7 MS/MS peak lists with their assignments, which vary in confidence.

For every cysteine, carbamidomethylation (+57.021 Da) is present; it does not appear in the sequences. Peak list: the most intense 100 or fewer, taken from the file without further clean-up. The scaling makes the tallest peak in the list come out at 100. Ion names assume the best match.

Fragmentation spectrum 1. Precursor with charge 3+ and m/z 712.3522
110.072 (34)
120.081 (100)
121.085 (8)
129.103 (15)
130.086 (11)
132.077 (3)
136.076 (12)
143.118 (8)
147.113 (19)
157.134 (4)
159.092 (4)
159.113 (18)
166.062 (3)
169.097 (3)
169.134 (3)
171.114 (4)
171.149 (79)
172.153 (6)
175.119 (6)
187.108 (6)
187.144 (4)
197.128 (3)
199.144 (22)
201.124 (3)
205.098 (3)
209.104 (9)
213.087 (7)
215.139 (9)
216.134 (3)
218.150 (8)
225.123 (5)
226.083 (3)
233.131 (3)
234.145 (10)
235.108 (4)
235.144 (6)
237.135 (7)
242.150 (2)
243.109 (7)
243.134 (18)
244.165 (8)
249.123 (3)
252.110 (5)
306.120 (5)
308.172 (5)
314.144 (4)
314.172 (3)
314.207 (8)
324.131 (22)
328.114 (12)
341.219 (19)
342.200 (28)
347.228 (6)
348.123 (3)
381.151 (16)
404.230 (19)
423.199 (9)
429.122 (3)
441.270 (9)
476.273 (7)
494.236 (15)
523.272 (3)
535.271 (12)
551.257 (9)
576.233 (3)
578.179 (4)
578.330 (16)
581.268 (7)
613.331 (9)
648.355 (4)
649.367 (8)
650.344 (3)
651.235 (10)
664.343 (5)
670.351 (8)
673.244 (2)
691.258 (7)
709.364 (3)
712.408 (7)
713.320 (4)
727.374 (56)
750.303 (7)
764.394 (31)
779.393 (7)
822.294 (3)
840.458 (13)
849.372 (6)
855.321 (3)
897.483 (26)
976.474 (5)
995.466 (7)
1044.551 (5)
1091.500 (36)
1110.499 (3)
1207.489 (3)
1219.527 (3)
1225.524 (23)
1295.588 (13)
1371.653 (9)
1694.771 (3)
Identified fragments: no assignments
Top hit: unassigned

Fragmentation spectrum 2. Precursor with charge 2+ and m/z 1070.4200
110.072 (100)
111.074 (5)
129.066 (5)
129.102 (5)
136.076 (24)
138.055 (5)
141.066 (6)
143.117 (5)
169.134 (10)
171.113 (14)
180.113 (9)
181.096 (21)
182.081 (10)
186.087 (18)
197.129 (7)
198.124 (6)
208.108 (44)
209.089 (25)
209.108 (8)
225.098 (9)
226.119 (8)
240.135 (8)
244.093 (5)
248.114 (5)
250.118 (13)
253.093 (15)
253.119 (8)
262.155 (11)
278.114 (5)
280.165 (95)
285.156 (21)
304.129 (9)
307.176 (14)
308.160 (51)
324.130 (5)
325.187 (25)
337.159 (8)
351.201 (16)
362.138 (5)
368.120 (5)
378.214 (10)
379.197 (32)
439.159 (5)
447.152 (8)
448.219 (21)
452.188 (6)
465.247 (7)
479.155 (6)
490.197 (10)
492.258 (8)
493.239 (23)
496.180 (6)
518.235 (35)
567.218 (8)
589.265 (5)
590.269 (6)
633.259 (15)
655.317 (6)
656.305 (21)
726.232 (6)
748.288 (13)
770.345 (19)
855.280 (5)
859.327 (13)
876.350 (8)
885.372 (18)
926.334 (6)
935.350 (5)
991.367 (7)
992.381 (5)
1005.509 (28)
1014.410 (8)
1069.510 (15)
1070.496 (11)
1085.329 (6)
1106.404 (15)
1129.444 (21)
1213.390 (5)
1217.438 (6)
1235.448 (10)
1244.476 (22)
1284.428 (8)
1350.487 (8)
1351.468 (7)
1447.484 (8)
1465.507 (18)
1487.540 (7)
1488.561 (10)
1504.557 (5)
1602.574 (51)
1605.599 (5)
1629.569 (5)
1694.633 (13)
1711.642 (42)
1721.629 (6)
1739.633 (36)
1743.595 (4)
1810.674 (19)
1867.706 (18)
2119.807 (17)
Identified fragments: no assignments
Top hit: no reliable match

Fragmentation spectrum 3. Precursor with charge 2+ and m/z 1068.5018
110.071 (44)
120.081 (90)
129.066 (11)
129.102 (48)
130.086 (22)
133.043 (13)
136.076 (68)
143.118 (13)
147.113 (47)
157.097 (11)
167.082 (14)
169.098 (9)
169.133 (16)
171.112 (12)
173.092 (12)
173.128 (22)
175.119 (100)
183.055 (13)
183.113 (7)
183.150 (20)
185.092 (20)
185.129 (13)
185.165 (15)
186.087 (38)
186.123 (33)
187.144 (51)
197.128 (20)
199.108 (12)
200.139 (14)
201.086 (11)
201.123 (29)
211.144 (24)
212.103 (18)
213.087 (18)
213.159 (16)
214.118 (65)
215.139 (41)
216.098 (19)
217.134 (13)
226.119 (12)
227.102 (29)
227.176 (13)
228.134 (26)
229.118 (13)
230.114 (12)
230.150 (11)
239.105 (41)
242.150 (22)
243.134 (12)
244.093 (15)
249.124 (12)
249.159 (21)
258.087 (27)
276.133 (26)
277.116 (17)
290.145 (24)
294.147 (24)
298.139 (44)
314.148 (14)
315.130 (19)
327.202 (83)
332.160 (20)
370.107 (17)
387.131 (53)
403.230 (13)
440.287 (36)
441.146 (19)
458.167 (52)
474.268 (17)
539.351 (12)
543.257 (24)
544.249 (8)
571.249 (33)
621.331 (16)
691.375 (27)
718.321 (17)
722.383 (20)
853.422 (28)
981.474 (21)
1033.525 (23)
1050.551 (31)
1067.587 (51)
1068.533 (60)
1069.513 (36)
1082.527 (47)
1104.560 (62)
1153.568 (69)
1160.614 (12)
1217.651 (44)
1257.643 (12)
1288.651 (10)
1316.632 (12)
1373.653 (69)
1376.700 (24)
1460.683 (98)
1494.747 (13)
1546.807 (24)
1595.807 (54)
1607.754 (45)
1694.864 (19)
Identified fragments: no assignments
Top hit: unidentified

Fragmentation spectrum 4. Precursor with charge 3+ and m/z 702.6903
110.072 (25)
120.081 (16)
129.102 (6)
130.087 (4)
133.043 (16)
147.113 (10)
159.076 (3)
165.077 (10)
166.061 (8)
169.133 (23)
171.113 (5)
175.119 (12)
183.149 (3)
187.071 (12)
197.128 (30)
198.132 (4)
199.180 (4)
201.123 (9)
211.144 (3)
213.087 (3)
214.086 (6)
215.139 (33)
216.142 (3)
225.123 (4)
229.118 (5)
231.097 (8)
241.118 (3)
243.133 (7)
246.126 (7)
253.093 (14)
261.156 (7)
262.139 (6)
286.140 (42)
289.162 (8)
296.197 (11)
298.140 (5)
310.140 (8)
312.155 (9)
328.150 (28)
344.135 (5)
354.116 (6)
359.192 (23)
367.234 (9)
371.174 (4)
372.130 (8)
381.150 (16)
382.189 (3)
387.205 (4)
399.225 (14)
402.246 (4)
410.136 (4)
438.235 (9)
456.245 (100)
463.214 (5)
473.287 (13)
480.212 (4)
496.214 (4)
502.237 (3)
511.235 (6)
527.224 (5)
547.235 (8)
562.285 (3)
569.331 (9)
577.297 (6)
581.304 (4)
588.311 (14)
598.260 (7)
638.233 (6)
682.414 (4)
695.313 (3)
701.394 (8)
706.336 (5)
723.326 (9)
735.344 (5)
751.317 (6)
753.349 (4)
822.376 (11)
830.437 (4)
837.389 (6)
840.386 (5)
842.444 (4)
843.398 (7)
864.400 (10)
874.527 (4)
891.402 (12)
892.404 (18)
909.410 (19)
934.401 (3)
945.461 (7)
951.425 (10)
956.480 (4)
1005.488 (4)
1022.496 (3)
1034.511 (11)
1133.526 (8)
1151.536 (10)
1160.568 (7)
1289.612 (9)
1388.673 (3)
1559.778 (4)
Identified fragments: 147.113 = y1 | 262.139 = y2 | 359.192 = y3 | 456.245 = y4 | 569.331 = y5 | 682.414 = y6 | 842.444 = y7 | 243.133 = b2 | 753.349 = b6 | 840.386 = b7 | 1151.536 = b10 | 129.102 = y1-H2O | 130.087 = y1-NH3 | 438.235 = y4-H2O | 225.123 = b2-H2O | 735.344 = b6-H2O | 822.376 = b7-H2O | 1133.526 = b10-H2O | 215.139 = a2 | 310.140 = PPD internal | 312.155 = PVD internal | 382.189 = PFH internal | 387.205 = LCL internal | 502.237 = DLCL internal | 511.235 = PFHE internal | 598.260 = PFHES internal | 695.313 = PFHESP internal | 110.072 = Imm-H | 120.081 = Imm-F | 133.043 = Imm-C(cam) | 216.142 = a2 13C
Top hit: ELPFHESPVDLCLLPPDK
Assignment confidence: almost certain
Precursor error: -0.6 ppm; Stretches of unproven order: E1-L2, P3-E6, P8-D10

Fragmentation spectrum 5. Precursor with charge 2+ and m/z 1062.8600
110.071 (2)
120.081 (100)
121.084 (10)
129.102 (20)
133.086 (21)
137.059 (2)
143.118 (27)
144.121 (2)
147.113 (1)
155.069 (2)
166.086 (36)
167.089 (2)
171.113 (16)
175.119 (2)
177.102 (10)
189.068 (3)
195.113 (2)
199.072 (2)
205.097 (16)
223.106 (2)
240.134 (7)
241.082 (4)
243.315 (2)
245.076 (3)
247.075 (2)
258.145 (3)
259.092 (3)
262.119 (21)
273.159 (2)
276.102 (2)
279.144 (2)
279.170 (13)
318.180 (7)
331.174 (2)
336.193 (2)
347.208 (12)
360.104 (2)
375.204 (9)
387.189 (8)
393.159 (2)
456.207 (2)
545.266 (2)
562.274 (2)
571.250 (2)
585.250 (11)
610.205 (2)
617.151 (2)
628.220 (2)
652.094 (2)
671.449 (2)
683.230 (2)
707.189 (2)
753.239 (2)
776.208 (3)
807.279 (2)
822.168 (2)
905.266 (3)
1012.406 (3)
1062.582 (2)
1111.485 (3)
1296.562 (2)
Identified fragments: no assignments
Top hit: not identified

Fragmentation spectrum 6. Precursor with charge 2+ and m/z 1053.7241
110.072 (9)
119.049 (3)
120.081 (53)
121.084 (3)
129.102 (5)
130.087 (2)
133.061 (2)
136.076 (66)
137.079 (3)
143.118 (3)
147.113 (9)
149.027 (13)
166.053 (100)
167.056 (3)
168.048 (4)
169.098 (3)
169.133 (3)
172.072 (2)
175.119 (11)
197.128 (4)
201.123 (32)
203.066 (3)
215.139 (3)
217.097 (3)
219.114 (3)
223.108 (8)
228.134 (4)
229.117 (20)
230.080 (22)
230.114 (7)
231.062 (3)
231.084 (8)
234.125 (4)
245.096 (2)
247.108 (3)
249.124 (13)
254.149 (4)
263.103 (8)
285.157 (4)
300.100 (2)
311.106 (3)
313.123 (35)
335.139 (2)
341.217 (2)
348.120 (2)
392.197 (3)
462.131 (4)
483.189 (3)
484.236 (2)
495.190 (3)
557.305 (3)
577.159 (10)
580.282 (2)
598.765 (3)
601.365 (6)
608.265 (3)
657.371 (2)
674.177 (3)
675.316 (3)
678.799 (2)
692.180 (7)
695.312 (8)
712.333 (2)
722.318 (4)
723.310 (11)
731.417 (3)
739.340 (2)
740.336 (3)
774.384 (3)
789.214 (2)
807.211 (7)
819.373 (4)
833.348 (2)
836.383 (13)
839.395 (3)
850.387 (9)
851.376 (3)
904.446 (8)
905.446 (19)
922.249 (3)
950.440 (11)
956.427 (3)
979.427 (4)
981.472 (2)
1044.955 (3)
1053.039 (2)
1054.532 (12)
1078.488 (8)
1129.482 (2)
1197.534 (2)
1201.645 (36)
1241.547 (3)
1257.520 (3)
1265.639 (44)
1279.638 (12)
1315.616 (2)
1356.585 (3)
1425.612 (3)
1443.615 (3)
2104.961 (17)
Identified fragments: no assignments
Top hit: unknown

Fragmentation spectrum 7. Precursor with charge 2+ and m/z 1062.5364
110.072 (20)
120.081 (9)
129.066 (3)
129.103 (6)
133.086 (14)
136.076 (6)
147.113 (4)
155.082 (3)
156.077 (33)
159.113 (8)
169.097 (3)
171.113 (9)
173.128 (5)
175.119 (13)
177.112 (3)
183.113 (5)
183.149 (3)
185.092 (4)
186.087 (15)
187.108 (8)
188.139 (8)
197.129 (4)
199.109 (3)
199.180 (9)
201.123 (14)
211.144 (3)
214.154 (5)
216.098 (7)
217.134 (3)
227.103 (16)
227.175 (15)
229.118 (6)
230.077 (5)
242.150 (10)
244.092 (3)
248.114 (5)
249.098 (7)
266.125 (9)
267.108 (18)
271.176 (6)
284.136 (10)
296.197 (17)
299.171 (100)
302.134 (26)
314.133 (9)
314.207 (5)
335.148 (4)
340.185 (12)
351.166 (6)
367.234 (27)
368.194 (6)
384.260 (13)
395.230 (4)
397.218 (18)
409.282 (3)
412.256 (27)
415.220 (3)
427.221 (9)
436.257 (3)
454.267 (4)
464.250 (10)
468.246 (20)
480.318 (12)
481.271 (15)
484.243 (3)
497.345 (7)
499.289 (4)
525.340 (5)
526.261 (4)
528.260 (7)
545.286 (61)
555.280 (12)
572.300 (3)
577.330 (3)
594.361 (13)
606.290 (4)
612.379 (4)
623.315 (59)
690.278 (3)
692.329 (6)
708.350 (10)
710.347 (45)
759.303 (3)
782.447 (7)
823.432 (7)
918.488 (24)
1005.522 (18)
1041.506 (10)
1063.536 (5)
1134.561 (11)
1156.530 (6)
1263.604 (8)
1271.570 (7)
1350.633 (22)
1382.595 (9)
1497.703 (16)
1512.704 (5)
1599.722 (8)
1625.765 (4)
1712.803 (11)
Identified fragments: no assignments
Top hit: none found

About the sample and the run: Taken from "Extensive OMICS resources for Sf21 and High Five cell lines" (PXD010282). Species in the dataset: Spodoptera frugiperda and Trichoplusia ni. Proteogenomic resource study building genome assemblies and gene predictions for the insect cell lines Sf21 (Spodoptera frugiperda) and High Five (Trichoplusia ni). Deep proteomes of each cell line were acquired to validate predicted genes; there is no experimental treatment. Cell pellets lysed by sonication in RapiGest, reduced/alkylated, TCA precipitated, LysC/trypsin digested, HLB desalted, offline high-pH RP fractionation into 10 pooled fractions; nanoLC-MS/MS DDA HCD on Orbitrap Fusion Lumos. Digestion was done with trypsin. Where isotope peaks gave a fragment's charge, it was converted to its singly charged m/z.